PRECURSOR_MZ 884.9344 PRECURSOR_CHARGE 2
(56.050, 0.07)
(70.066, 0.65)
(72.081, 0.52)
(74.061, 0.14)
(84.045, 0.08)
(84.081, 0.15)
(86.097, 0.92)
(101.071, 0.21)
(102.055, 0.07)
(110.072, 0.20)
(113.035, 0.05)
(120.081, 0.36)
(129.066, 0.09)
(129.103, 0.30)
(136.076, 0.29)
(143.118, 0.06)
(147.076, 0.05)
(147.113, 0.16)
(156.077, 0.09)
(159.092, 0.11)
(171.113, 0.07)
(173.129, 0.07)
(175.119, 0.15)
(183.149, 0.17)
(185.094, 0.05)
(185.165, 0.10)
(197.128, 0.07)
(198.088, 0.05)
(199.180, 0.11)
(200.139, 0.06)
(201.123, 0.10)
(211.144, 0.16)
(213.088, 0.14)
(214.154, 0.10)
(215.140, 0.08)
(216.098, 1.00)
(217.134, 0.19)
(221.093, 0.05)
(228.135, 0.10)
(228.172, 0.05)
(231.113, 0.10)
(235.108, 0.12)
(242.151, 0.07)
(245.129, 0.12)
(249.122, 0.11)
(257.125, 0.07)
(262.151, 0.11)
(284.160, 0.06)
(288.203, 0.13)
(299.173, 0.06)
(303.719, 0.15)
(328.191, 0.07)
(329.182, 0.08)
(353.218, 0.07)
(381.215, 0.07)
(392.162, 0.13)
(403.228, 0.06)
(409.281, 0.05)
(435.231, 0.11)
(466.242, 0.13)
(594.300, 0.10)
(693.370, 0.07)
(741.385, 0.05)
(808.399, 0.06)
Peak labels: 175.12 y1 +R, 262.15 y2 +S, 466.24 y4 +GF, 594.30 y5 +Q, 693.37 y6 +V, 808.40 y7 +D, 216.10 b2 +TN, 329.18 b3 +L, 198.09 b2-18, 74.06 a1, 183.15 int(LP-28), 200.14 int(NL-28), 211.14 int(LP), 214.15 int(QL-28), 217.13 int(PF-28), 228.14 int(NL), 235.11 int(FS), 242.15 int(QL), 245.13 int(PF), 392.16 int(PFM(+15.99)), 70.07 P immonium, 72.08 V immonium, 84.05 Q-17 immonium, 86.10 L/I immonium, 101.07 Q immonium, 120.08 F immonium
Best hit: TNLPFM(+15.99)QLDVQGFSR - almost certain, 99%
PTMs: oxidation on M6
Chemical formula: C78H121N21O24S
Calculated monoisotopic mass: 1767.8614 Da
Matched intensity: 61%
Bonds covered: 8 of 14
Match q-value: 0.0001
Protein: UDP-N-acetylglucosamine--N-acetylmuramyl-(pentapeptide) pyrophosphoryl-undecaprenol N-acetylglucosamine transferase (murG, A0A3F3H6F6)
Position in protein: 50-64
Organism: Fructobacillus tropaeoli

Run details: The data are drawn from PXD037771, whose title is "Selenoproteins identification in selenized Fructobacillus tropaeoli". Origin (species): Fructobacillus tropaeoli. Protease used: trypsin. For these measurements the instrument was Q Exactive HF and fragmentation was done by HCD.